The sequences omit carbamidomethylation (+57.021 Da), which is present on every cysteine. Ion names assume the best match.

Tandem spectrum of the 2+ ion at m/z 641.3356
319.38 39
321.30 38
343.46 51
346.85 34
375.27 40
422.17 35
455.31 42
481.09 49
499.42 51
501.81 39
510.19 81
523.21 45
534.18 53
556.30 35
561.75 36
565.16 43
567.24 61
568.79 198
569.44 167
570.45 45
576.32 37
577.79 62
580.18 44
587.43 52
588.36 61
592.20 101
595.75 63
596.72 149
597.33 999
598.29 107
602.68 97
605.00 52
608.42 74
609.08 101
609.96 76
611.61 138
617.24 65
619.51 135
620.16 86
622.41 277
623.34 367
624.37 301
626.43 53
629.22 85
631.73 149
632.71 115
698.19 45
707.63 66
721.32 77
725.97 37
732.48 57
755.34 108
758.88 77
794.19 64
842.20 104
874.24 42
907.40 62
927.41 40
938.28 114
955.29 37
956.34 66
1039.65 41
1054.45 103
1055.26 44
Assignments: none
Possible identities: not identified
Measured neutral mass: 1280.657 Da

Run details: The sample derives from Mus musculus. The sample: strain: TtT/GF; material: cultured cells; silac mix: vehicle (light) and TGFβ (heavy); fraction: fraction 19. Enzyme: trypsin. MS instrument: LTQ Orbitrap. Fragments were measured at unit resolution, so match them within 0.5 m/z.